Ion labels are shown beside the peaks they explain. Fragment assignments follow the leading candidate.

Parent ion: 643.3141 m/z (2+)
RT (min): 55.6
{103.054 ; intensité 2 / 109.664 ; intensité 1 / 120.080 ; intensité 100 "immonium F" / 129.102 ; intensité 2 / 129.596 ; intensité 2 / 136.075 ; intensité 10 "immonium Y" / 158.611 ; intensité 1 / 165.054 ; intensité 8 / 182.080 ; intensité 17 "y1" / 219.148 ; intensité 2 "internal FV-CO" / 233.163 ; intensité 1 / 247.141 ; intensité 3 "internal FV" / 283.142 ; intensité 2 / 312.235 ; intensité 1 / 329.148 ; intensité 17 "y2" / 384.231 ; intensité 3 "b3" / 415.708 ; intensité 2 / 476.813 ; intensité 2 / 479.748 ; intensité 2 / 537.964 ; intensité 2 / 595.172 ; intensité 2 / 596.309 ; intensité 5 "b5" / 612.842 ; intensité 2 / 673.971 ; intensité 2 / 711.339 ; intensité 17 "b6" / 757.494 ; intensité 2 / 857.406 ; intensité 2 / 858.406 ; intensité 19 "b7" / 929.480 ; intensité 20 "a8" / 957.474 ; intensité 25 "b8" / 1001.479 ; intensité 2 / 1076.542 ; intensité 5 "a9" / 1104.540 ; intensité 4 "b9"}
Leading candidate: NLRPDDFVFY [near certain]
Elemental formula: C61H84N14O17
Error: -0.2 ppm
Backbone bonds with an ion: 6 of 9
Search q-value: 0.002
Precursor neutral mass: 1284.614 Da
Order taken from the database: N1-R3, P4-D5

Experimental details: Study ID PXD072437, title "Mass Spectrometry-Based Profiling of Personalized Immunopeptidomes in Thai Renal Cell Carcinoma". Sample from Homo sapiens. The sample: material: kidney tumour tissue; clinical group: renal cell carcinoma; extract: HLA class I immunopeptides (W6/32 immunoprecipitation); fraction: 7. Proteolytic digestion was not part of the sample preparation. The spectra were recorded on Q Exactive HF.